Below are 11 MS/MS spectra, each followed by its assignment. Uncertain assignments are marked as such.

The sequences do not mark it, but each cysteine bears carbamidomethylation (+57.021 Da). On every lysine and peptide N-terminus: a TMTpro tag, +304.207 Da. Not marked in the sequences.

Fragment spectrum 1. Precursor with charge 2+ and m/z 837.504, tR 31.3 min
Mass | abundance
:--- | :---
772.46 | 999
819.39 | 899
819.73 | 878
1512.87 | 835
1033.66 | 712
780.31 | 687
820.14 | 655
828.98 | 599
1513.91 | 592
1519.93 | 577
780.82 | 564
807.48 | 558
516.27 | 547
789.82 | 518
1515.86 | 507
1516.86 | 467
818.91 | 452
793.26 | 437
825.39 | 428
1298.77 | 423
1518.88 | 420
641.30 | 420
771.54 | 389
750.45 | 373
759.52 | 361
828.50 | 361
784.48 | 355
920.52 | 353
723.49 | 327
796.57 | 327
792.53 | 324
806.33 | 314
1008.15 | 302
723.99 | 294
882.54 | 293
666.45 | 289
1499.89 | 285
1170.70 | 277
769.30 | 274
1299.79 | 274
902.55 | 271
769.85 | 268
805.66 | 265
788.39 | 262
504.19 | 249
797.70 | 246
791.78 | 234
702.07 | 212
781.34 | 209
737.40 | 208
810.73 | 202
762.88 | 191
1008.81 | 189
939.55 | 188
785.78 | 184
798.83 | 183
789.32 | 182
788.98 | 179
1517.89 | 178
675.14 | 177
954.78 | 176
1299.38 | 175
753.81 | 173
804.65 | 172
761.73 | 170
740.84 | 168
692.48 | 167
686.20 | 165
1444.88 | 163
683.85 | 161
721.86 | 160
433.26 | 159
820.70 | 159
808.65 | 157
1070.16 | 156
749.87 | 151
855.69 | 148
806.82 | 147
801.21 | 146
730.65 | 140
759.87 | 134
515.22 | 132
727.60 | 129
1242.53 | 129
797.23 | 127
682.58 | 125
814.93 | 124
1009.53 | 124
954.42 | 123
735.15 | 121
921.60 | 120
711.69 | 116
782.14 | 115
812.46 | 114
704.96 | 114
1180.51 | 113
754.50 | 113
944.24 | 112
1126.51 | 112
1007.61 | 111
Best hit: AGAHLQGGAKR, 0.90
Formula: C60[13C]14H126N20[15N]4O19 | Observed mass: 1672.993 Da
Matched peaks:
ion	m/z
y5	792.53
y6	920.52
y7	1033.66
y8	1170.70
y10	1298.77
b2	433.26
b3	504.19
b4	641.30
b5	754.50
b6	882.54
b7	939.55
b10	1499.89
parent-H2O++	828.50

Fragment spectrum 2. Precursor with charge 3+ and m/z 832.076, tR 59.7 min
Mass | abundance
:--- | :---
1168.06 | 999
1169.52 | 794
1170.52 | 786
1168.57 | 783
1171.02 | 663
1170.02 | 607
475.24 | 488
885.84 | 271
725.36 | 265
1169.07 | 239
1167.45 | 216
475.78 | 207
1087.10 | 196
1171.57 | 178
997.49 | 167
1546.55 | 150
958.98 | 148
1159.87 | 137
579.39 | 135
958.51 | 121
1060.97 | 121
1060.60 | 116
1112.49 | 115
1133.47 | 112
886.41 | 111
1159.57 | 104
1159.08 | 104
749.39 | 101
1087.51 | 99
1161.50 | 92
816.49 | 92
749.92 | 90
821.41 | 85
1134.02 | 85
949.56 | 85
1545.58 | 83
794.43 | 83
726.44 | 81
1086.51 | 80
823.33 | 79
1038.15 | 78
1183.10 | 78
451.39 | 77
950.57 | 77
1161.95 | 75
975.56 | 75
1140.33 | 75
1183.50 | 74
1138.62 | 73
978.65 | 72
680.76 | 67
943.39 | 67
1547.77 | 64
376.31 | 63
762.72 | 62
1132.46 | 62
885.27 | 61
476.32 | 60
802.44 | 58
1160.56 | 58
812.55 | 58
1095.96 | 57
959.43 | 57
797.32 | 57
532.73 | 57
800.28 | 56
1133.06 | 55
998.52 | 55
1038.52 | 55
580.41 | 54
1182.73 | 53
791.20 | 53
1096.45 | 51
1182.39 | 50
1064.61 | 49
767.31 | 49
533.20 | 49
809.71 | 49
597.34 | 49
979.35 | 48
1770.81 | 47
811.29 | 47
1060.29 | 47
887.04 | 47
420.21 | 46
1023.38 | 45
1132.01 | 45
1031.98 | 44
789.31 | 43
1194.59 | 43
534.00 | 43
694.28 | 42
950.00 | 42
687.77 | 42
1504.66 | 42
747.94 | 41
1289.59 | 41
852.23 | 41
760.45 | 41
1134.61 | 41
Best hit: AYADSYYYEDGGMKPR, 0.90
Formula: C100[13C]14H166N22[15N]4O34S | Observed mass: 2493.206 Da
Matched peaks:
ion	m/z
y6	949.56
y6++	475.24
y7	1064.61
y8++	597.34
y10++	760.45
y12++	885.84
y14++	978.65
b1	376.31
b4	725.36
b5	812.55
b6	975.56
b7	1138.62
b10	1545.58
b14++	1112.49
b5-H2O	794.43
b12-H2O++	821.41
b4 M+1	726.44

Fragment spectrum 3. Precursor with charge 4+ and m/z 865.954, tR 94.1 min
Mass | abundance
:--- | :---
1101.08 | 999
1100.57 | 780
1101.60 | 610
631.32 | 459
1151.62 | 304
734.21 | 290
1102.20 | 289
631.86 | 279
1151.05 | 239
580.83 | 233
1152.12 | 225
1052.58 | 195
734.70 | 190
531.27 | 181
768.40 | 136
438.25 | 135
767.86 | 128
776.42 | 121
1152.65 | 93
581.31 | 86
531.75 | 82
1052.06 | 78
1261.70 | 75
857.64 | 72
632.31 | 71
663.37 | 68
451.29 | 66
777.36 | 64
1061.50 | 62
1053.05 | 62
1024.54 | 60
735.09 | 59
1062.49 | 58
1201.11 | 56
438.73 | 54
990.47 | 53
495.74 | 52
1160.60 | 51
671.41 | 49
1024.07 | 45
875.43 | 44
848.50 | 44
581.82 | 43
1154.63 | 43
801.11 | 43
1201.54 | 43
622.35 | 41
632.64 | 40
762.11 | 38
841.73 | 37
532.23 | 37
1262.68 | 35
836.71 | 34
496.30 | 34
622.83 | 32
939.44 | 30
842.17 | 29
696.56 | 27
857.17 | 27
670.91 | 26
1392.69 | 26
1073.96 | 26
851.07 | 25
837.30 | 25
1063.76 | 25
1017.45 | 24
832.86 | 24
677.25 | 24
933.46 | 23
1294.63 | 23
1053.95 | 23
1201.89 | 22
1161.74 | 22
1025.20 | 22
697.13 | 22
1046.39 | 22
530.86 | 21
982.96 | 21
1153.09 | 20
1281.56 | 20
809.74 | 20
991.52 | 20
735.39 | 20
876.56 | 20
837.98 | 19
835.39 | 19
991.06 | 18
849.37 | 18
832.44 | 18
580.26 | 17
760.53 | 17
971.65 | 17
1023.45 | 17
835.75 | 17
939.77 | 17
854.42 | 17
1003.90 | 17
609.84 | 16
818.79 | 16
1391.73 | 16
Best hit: GWDLVDAVTPGPQPTLEQLEEGGPRPLER, 0.90
Formula: C147[13C]7H243N39[15N]2O49 | Observed mass: 3459.787 Da
Matched peaks:
ion	m/z
y19++	1052.06
y20++	1100.57
y20+++	734.21
y21++	1151.05
y21+++	767.86
b3	663.37
b4	776.42
b5	875.43
b5++	438.25
b6	990.47
b7	1061.50
b8	1160.60
b8++	580.83
b9	1261.70
b9++	631.32
b7++ or b2-NH3	531.27
b4 M+1	777.36
b5 M+1	876.56
b9 M+1	1262.68

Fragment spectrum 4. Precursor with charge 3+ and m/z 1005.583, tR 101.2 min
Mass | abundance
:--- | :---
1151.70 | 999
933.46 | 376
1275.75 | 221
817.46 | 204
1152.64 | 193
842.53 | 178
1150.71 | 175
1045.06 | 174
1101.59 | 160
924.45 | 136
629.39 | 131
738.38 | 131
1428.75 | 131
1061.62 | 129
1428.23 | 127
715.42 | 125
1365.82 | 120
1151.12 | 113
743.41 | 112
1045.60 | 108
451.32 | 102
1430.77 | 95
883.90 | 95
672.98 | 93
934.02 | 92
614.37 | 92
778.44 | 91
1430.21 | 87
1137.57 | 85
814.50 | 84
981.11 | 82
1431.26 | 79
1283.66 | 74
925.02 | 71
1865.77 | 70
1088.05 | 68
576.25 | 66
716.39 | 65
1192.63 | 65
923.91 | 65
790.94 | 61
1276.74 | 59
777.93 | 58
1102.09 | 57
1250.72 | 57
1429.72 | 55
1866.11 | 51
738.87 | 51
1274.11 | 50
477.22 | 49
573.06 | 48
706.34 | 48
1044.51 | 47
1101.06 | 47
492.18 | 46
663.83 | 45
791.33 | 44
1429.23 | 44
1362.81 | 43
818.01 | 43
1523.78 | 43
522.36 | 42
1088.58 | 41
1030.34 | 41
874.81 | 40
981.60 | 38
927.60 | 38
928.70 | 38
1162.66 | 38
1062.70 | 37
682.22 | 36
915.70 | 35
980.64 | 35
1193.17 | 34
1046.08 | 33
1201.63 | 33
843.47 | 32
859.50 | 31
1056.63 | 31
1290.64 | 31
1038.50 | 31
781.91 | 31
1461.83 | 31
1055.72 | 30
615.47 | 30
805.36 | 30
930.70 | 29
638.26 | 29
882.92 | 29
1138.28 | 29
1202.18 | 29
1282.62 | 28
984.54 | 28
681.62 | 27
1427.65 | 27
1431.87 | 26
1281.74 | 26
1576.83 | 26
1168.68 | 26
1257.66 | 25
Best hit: QYINAIKDYELQLVTYK, 0.99
Formula: C122[13C]21H227N25[15N]6O38 | Observed mass: 3013.727 Da
Matched peaks:
ion	m/z
y1	451.32
y2	614.37
y3	715.42
y4	814.50
y5	927.60
y6	1055.72
y7	1168.68
y12++	1061.62
b8++	778.44
b9++	859.50
b10++	924.45
b11++	980.64
b12++	1045.06
b13++	1101.59
b14++	1151.12
y7-NH3	1151.70
y2 M+1	615.47
y3 M+1	716.39
y7-NH3 M+1	1152.64

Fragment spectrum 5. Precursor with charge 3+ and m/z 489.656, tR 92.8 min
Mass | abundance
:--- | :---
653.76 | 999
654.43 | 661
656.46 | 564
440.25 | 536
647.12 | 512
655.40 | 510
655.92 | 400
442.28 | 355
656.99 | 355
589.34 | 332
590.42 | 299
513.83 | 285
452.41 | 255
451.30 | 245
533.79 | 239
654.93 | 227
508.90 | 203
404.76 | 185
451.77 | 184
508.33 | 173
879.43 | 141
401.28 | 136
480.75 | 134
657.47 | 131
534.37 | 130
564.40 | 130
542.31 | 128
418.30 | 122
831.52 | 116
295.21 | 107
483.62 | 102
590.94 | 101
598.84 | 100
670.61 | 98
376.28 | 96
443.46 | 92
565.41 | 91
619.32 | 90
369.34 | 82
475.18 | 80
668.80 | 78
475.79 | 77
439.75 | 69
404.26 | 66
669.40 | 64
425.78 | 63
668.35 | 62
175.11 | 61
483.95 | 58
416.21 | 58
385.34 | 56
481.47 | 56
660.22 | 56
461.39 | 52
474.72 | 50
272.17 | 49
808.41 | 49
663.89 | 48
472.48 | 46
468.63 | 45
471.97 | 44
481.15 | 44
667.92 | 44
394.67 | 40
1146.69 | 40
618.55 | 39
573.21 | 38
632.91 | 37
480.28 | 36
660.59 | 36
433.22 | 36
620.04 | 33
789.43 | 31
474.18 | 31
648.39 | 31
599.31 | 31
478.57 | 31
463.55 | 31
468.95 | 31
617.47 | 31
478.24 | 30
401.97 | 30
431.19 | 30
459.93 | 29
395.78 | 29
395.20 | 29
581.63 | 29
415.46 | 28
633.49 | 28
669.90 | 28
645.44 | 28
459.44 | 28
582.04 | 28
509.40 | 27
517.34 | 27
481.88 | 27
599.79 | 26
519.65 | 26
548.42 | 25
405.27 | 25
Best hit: LGNSLLLK as its M+1 isotope, 0.70; or something unlisted, 0.30
Observed mass: 1465.946 Da (M+1 peak)
Matched peaks:
ion	m/z
y1	451.30
y2	564.40
b1	418.30
b2	475.18
b3	589.34
b3++	295.21
b5	789.43
b6++	451.77
b7++	508.33
parent-H2O+++	483.62

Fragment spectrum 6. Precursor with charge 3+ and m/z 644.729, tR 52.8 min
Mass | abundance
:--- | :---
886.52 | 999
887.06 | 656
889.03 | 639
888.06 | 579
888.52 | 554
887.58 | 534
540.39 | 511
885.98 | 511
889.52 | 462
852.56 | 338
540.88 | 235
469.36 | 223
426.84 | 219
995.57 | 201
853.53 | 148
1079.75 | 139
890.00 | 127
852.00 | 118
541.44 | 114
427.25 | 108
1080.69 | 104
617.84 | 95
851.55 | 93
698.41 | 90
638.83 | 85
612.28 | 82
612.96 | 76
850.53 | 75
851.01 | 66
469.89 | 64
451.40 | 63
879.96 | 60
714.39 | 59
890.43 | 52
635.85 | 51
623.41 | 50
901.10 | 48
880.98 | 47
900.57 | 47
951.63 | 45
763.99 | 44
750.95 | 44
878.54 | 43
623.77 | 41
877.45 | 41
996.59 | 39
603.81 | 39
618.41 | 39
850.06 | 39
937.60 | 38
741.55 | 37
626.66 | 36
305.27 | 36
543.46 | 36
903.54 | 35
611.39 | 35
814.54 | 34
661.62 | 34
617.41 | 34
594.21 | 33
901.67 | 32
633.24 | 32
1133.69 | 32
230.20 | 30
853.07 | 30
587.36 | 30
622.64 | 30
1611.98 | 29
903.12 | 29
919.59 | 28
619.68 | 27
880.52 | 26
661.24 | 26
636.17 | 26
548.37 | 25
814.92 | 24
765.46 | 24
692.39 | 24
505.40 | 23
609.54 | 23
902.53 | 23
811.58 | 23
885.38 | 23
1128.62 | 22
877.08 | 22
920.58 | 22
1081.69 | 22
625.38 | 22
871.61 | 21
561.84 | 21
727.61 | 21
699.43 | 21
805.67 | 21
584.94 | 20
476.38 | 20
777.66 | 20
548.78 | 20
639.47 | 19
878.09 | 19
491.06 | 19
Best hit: TVKPSLSCK, 0.90
Formula: C67[13C]21H153N15[15N]6O23S | Observed mass: 1931.165 Da
Matched peaks:
ion	m/z
y1	451.40
y2	611.39
y3	698.41
y4	811.58
y6	995.57
y7++	714.39
y8++	763.99
b2	505.40
b3	937.60
b3++	469.36
b6++	617.84
b7++	661.62
b8++	741.55
b3-H2O	919.59
parent-H2O+++	638.83
y3 M+1	699.43
y6 M+1	996.59

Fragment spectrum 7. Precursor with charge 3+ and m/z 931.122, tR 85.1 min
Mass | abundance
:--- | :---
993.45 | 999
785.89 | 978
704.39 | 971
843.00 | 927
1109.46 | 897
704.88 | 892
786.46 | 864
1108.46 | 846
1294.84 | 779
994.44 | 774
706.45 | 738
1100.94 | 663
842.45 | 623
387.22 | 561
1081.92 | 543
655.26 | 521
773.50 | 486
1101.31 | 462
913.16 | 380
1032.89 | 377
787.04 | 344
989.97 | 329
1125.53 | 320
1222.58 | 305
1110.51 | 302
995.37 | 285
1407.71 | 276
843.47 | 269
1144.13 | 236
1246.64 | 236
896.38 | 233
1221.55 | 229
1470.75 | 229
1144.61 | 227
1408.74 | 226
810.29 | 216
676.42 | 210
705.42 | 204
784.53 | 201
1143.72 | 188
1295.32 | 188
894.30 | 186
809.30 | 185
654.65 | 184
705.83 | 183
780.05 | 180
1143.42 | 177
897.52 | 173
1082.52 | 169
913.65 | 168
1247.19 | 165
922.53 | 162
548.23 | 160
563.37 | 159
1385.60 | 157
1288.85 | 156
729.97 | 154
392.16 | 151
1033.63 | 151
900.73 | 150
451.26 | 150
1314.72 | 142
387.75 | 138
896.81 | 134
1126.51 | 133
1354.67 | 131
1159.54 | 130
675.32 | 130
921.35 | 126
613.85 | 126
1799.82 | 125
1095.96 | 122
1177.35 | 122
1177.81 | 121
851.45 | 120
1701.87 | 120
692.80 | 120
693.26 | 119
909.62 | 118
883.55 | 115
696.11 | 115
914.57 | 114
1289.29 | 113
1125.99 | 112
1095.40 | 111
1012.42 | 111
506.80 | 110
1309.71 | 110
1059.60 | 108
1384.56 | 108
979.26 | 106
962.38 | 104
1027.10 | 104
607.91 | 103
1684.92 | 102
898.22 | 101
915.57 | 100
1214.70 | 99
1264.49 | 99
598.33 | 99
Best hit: FNSPTTQDLVYIDPSPDYCVR, 0.90
Formula: C118[13C]7H188N28[15N]2O40S | Observed mass: 2790.344 Da
Matched peaks:
ion	m/z
y6	809.30
y7	896.38
y8	993.45
y9	1108.46
y10	1221.55
y11	1384.56
y11++	692.80
b5	851.45
b10	1407.71
b10++	704.39
b11++	785.89
b12++	842.45
b2-H2O	548.23
y8 M+1	994.44
b10 M+1	1408.74

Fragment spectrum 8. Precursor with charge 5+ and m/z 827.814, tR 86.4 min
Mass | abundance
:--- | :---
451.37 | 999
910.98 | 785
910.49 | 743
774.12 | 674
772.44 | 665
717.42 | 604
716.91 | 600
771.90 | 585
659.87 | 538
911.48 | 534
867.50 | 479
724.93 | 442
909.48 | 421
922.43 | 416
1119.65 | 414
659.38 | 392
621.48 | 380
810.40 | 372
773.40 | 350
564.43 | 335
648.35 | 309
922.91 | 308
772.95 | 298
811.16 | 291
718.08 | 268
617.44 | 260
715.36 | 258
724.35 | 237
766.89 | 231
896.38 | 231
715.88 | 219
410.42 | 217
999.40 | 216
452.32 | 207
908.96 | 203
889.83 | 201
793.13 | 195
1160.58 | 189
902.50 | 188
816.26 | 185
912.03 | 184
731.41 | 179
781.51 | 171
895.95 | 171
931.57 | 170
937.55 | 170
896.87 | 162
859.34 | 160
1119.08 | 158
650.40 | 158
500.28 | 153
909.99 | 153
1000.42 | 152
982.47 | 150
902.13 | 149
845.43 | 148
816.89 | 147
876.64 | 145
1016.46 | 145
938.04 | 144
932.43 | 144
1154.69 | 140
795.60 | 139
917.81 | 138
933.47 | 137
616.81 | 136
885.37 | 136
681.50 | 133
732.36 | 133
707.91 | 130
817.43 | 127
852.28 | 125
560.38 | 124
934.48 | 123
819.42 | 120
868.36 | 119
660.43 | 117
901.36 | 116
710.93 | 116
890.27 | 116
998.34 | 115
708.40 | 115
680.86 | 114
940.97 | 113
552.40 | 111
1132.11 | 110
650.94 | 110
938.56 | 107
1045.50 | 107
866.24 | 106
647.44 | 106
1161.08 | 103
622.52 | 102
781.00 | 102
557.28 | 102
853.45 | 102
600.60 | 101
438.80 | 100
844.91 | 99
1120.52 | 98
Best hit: EVDPSTGELQSLQMPESEGPSSLDPSQEGPTGLK, 0.90
Formula: C163[13C]14H286N40[15N]4O66S | Observed mass: 4134.034 Da
Matched peaks:
ion	m/z
y1	451.37
y2	564.43
y3	621.48
y6	876.64
y10++	659.38
y11++	716.91
b3	648.35
b8	1119.65
y1 M+1	452.32
y3 M+1	622.52
b8 M+1	1120.52

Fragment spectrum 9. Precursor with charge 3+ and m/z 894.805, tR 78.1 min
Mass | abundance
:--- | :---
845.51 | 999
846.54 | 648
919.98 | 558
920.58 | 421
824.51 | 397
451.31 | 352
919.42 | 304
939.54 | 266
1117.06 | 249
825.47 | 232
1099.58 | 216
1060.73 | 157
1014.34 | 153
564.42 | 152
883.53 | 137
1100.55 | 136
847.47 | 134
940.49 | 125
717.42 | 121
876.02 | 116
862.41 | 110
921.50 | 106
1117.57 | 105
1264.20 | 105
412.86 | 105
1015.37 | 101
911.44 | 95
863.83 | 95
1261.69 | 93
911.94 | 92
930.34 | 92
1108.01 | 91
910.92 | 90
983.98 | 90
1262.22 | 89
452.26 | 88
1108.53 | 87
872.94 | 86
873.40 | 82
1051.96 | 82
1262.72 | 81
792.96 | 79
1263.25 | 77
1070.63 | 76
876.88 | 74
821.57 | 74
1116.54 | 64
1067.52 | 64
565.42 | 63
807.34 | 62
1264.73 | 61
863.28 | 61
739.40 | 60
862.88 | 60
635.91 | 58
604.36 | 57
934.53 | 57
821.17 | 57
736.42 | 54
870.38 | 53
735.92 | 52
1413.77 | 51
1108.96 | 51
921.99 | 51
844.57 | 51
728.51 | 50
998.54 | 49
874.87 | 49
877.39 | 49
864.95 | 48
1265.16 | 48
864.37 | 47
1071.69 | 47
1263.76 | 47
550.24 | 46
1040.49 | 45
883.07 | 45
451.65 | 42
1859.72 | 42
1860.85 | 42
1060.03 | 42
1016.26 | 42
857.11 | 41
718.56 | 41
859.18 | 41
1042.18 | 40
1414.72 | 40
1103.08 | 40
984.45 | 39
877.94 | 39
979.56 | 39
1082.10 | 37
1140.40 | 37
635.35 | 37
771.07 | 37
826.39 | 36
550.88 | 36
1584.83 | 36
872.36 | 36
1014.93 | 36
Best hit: GLELQPQDNNGLCDPYIK, 0.99
Formula: C105[13C]14H190N26[15N]4O37S | Observed mass: 2681.393 Da
Matched peaks:
ion	m/z
y1	451.31
y2	564.42
y4	824.51
y4++	412.86
y5	939.54
y6	1099.58
y6++	550.24
y8++	635.35
y13++	919.42
y14++	983.98
b3	604.36
b4	717.42
b5	845.51
b7	1070.63
b10	1413.77
b11++	735.92
b13++	872.94
b14++	930.34
b16++	1060.03
b17++	1116.54
y12-NH3++ or y12-H2O++	862.41
y13-NH3++ or y13-H2O++	910.92
b17-H2O++ or b17-NH3++	1108.01
y2 M+1	565.42
b4 M+1	718.56
y4 M+1	825.47
b5 M+1	846.54
y5 M+1	940.49
b7 M+1	1071.69
y6 M+1	1100.55
b10 M+1	1414.72

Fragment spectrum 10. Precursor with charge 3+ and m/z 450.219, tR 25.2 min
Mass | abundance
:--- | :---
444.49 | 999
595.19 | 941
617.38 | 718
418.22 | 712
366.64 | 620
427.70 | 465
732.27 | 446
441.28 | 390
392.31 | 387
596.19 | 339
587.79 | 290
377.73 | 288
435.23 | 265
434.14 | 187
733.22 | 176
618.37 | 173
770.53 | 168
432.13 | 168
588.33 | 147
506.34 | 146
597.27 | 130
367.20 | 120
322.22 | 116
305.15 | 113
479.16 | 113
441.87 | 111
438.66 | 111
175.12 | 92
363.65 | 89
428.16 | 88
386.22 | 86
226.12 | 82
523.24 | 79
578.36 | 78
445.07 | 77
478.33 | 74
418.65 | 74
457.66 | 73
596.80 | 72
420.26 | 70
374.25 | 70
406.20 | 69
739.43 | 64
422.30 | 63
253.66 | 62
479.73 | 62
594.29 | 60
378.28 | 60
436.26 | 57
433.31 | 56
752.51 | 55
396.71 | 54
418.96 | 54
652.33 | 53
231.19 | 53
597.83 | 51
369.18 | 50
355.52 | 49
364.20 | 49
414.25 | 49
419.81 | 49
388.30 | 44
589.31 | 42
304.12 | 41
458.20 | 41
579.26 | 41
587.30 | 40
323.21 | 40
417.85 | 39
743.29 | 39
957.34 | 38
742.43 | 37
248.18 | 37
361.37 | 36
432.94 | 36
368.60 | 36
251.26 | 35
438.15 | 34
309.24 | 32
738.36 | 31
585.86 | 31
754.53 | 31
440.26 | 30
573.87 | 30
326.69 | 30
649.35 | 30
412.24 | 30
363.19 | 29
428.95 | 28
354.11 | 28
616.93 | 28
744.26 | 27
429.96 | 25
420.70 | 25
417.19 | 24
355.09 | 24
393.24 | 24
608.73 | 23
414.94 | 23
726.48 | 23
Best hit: SPQHCMER, 0.99
Formula: C48[13C]7H90N16[15N]2O17S2 | Observed mass: 1347.635 Da
Matched peaks:
ion	m/z
y1	175.12
y2	304.12
y3	435.23
y4	595.19
y5	732.27
y5++	366.64
y7	957.34
y7++	479.16
b1	392.31
b3	617.38
b4	754.53
b4++	377.73
b7++	587.79
y3-H2O	417.19
y3-NH3	418.22
parent-H2O+++	444.49
b1 M+1	393.24
y3 M+1	436.26
y4 M+1	596.19
b3 M+1	618.37
y5 M+1	733.22

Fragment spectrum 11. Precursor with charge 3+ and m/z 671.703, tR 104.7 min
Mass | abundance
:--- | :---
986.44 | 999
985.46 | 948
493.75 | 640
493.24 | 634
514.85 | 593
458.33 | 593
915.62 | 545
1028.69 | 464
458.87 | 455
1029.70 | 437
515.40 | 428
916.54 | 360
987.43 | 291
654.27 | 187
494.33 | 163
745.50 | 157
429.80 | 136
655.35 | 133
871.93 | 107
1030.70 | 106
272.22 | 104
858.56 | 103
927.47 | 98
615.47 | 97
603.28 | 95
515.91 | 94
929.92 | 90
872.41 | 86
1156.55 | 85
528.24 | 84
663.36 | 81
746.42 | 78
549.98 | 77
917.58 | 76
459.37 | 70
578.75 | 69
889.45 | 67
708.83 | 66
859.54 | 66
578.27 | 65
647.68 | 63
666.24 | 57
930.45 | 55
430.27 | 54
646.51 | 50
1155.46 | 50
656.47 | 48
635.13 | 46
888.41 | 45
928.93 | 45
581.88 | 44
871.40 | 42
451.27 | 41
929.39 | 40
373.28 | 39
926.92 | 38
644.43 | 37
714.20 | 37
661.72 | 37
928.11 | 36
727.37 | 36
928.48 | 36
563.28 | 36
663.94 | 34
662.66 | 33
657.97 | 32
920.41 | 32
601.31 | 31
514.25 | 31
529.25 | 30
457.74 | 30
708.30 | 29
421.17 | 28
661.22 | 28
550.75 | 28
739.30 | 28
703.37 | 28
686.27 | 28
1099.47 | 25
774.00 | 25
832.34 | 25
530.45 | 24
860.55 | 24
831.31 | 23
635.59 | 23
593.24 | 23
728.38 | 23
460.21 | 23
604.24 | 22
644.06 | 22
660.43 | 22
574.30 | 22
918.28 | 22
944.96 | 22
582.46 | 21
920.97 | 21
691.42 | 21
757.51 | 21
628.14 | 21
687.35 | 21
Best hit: ILDVIGLPGEEDWPR, 0.99
Formula: C86[13C]7H146N20[15N]2O27 | Observed mass: 2012.087 Da
Matched peaks:
ion	m/z
y2	272.22
y3	458.33
y6	831.31
y7	888.41
y8	985.46
y8++	493.24
y10++	578.27
b3	646.51
b4	745.50
b5	858.56
b5++	429.80
b6	915.62
b7	1028.69
b7++	514.85
b13++	871.93
b4 M+1	746.42
b5 M+1	859.54
b6 M+1	916.54

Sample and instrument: The origin of the sample is Homo sapiens. Conditions of this sample: material: cultured cells; mixed conditions: mesothelioma patient-derived cell lines 7T, 8T, 13T and healthy primary control cells. Proteolysis: trypsin. MS2 spectra: CID, acquired on Orbitrap Fusion Lumos. Low-resolution MS/MS; allow 0.5 m/z on fragment masses.